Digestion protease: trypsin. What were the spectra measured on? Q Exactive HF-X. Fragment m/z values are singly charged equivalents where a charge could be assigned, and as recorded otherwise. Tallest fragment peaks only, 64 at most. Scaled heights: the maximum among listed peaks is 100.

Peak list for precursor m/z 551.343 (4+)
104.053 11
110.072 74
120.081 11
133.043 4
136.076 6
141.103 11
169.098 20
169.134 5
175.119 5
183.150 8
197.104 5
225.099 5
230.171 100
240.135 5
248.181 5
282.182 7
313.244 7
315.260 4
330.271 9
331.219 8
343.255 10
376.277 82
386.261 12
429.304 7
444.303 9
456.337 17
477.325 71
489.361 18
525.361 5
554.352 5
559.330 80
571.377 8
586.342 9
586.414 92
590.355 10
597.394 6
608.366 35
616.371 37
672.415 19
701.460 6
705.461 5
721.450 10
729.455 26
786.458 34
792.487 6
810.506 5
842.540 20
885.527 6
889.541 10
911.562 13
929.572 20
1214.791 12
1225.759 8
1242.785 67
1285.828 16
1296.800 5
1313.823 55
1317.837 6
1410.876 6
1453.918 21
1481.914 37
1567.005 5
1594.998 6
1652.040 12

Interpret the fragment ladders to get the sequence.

Converting the precursor at m/z 551.343 (4+) to neutral mass gives 2201.343 Da.

With water plus a proton (19.018) as the starting point, the y ladder from the C-terminus reads:
y1 376.277: +357.259 = K(+229.16)
y2 477.325: +101.048 = T
y3 608.366: +131.041 = M
y4 721.450: +113.084 = L/I
y5 792.487: +71.037 = A
y6 889.541: +97.054 = P
y8 1317.837: +428.296 = a gap that fits A + K(+229.16) (order open)
Spacing between the final y ion and MH+: 884.51 = a gap, not read here

From the N-terminus, the b series, with one proton (1.007) as its origin:
b1 331.219: +330.212 = T with the terminal +229.16
b2 444.303: +113.084 = L/I
b3 559.330: +115.027 = D
b4 672.415: +113.085 = L/I
b5 786.458: +114.043 = N
b6 885.527: +99.069 = V
b7 1242.785: +357.258 = K(+229.16)
b8 1313.823: +71.038 = A
b9 1410.876: +97.053 = P
b10 1481.914: +71.038 = A
b11 1594.998: +113.084 = L/I
Taking water and the last b ion from MH+ leaves 589.34 = a gap, not read here

So the match is (tmt)-TLDINVK(tmt)APALMTK(tmt), and its mass works out to 2201.343 Da. Caveat: nothing in these steps tells L from I.

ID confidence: 99%
Interpreted peaks: 376.277 (y1 +K(tmt)); 477.325 (y2 +T); 608.366 (y3 +M); 721.450 (y4 +L); 792.487 (y5 +A); 889.541 (y6 +P); 1317.837 (y8 +K(tmt)A); 331.219 (b1 +(tmt)-T); 444.303 (b2 +L); 559.330 (b3 +D); 672.415 (b4 +I); 786.458 (b5 +N); 885.527 (b6 +V); 1242.785 (b7 +K(tmt)); 1313.823 (b8 +A); 1410.876 (b9 +P); 1481.914 (b10 +A); 1594.998 (b11 +L); 590.355 (y3-H2O); 1225.759 (b7-NH3); 1296.800 (b8-NH3); 1214.791 (a7); 1285.828 (a8); 1453.918 (a10); 1567.005 (a11); 141.103 (internal AP-CO); 169.098 (internal AP); 240.135 (internal APA); 282.182 (internal PAL); 429.304 (internal K(tmt)A); 571.377 (internal NVK(tmt)); 597.394 (internal K(tmt)APA); 104.053 (Imm-M); 230.171 (tag ion)